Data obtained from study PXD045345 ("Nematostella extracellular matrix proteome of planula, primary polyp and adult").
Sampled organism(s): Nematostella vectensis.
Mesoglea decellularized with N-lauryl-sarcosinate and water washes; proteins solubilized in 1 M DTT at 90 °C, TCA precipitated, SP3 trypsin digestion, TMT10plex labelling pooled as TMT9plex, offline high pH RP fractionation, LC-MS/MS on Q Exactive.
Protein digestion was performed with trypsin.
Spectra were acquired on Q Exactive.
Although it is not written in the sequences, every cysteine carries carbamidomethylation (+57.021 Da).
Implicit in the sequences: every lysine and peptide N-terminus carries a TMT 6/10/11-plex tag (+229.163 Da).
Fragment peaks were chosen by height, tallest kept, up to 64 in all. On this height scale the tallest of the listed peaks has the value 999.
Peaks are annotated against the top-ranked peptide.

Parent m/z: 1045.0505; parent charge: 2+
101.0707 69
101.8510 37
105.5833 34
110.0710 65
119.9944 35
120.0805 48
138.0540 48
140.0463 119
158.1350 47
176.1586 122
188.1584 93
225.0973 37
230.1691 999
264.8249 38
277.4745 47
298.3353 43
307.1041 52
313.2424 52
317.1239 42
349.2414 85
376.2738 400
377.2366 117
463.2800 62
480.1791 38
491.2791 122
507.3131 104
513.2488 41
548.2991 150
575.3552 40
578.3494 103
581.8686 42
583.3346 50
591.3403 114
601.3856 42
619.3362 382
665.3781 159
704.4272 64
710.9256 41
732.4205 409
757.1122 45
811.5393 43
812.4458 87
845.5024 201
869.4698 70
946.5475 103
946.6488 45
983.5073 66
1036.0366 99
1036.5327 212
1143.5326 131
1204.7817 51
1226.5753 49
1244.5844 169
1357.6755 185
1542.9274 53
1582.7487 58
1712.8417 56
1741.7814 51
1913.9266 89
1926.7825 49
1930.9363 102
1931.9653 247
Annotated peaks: y1 +K = 376.2738; y2 +M = 507.3131; y3 +A = 578.3494; y4 +S = 665.3781; y5 +F = 812.4458; y6 +G = 869.4698; y7 +N = 983.5073; y8 +C = 1143.5326; y9 +T = 1244.5844; y10 +L = 1357.6755; y14 = 1712.8417; b1 +F = 377.2366; b2 +N = 491.2791; b3 +G = 548.2991; b4 +A = 619.3362; b5 +I = 732.4205; b6 +L = 845.5024; b7 +T = 946.5475; y9-H2O = 1226.5753; a1 = 349.2414; a2 = 463.2800; a4 = 591.3403; a5 = 704.4272; p-H2O²⁺ = 1036.0366; p-NH3²⁺ = 1036.5327; immonium F = 120.0805; tag ion = 230.1691
Peptide call: FNGAILTCNGFSAMK 99%
Modified residues: only the fixed ones
Chemical formula: C87[13C]8H151N21[15N]2O25S2
Calculated mass: 2088.0902 Da
Mass error: -1.8 ppm
Intensity explained: 69%
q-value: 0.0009
Protein match: Ig-like domain-containing protein (NEMVEDRAFT_v1g239289, A7RM46)
Neutral mass: 2088.086 Da